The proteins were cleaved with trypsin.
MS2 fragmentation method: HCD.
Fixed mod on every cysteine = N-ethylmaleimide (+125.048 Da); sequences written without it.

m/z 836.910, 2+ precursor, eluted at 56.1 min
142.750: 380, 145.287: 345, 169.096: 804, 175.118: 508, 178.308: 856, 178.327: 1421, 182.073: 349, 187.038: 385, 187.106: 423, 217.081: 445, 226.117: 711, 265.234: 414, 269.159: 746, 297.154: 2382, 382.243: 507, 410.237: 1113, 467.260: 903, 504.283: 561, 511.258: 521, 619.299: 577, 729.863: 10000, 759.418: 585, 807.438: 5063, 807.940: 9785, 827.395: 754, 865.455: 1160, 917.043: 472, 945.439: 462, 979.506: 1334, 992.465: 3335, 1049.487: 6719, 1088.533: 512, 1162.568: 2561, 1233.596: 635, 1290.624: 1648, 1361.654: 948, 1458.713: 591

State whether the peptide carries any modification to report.
No, none.

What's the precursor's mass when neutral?
Mass (neutral) 1671.805 Da, computed as (m/z − 1.00728) × 2.

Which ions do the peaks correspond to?
169.10: internal PA, 187.11: a2, 226.12: internal PAG, 297.15: internal PAGA, 410.24: internal PAGAL, 467.26: internal PAGALG, 619.30: y5, 729.86: y14^2+, 992.47: y8, 1049.49: y9, 1162.57: y10, 1233.60: y11, 1290.62: y12, 1361.65: y13, 1458.71: y14

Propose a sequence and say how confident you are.
DVPAGALGPEFDQTQK
Est. probability: 99%
Other contenders: none found

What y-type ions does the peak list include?
y5, y8, y9, y10, y11, y12, y13 and y14.

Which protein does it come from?
RHTO0S07e04610g1_1 (RHTO0S_07e04610g, A0A061B020, Rhodotorula toruloides), residues 241 to 256.

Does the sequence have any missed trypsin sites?
None present.

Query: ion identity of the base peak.
The ion y14^2+ gives the peak at m/z 729.863; it corresponds to the last 14 residues (PAGALGPEFDQTQK), charge 2+.